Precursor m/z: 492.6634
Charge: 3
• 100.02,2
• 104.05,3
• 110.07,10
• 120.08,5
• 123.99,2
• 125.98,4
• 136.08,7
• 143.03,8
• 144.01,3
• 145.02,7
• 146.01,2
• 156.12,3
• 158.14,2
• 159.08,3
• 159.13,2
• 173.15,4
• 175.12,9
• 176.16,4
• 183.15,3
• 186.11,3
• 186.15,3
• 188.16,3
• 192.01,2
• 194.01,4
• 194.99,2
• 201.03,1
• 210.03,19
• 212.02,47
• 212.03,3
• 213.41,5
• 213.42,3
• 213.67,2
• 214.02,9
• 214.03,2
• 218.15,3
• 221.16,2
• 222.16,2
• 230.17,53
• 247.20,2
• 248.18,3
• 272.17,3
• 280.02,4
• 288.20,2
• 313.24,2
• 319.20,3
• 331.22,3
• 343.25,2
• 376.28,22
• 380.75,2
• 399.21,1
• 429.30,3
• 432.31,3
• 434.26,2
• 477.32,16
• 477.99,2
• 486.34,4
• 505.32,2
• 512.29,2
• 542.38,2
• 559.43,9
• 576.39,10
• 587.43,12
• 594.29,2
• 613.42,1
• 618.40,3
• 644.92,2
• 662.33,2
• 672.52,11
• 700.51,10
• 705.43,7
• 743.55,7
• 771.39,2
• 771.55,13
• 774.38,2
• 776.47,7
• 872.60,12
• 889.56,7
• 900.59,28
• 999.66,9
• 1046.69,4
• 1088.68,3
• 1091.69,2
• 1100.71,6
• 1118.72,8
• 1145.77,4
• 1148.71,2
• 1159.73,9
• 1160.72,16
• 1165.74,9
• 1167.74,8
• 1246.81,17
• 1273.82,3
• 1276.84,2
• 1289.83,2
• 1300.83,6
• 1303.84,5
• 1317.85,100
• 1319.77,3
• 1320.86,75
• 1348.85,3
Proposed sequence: (+229.16)-K(+229.16)LAEVTK(+229.16) [0.99]
Mods: a TMT 6/10/11-plex tag on the N-terminus, a TMT 6/10/11-plex tag on K1 and a TMT 6/10/11-plex tag on K7
Monoisotopic mass: 1474.9691 Da
Precursor mass error: -0.5 ppm
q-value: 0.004
Taxon: Homo sapiens
Observed mass: 1474.968 Da
Peaks accounted for:
mz,ion
230.17,whole tag
376.28,y1
477.32,y2
559.43,a1
576.39,y3
587.43,b1
672.52,a2
700.51,b2
705.43,y4
743.55,a3
771.55,b3
776.47,y5
872.60,a4
889.56,y6
900.59,b4
999.66,b5
1100.71,b6

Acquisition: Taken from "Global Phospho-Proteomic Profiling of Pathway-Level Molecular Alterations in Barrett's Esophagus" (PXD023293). The sample was sourced from Homo sapiens. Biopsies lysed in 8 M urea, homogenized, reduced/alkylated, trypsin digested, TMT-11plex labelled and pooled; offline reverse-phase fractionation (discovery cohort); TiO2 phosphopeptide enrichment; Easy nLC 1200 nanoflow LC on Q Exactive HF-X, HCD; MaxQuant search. Sample details: material: esophageal biopsy; multiplexed: Barrett's esophagus, paired adjacent normal and non-Barrett's control biopsies. The peptides result from digestion with trypsin. Acquisition instrument: Q Exactive HF-X. Processing: isotope clusters collapsed and converted to charge 1; other peaks left as measured.